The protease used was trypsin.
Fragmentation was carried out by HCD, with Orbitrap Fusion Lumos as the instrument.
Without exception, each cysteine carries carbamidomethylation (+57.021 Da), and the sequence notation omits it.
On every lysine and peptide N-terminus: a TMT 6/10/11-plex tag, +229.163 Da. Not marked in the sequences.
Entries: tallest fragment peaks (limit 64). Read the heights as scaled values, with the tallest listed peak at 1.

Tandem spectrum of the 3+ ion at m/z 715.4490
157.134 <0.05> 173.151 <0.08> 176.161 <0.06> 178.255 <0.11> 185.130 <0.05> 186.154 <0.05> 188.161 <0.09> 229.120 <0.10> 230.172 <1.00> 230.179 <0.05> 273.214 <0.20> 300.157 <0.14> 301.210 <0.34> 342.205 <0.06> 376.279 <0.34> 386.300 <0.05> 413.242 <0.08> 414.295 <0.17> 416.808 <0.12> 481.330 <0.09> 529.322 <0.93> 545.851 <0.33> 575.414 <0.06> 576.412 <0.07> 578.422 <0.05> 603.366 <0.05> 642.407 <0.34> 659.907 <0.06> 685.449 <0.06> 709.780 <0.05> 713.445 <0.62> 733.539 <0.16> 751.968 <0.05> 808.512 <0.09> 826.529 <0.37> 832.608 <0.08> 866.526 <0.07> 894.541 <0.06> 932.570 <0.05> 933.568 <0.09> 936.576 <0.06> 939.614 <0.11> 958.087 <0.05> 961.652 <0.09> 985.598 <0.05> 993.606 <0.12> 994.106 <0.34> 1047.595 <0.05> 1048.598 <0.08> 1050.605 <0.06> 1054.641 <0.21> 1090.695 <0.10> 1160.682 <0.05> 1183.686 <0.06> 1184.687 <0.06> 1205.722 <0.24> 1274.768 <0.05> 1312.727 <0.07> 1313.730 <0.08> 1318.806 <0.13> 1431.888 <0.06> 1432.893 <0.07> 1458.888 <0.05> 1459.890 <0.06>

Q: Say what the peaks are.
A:
m/z 157.13: internal LA-CO
m/z 185.13: internal LA
m/z 229.12: internal LD
m/z 230.17: whole tag
m/z 273.21: a1
m/z 300.16: internal DLA
m/z 301.21: b1
m/z 342.21: internal LDL
m/z 376.28: y1
m/z 386.30: a2
m/z 413.24: internal LDLA
m/z 414.30: b2
m/z 416.81: y3++
m/z 481.33: y4++
m/z 529.32: b3
m/z 545.85: y5++
m/z 603.37: y6++
m/z 642.41: b4
m/z 659.91: y7++
m/z 685.45: a5
m/z 713.45: b5
m/z 733.54: y2
m/z 751.97: y9++
m/z 808.51: y10++
m/z 826.53: b6
m/z 832.61: y3
m/z 939.61: b7
m/z 961.65: y4
m/z 1054.64: b8
m/z 1090.70: y5
m/z 1183.69: b9
m/z 1184.69: b9 iso1
m/z 1205.72: y6
m/z 1312.73: b10
m/z 1313.73: b10 iso1
m/z 1318.81: y7
m/z 1431.89: y8
m/z 1432.89: y8 iso1

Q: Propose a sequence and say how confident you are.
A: ALDLALIDEEVKK (99%)

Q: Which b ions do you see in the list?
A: b1, b2, b3, b4, b5, b6, b7, b8, b9 and b10.

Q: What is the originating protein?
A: Metal dependent phosphohydrolase (Dhaf_4392, B8FVJ5), residues 17 to 29.

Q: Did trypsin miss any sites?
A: 1, located after K12.

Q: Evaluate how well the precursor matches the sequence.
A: The m/z should be 715.4430 in theory, so the error is +8.3 ppm.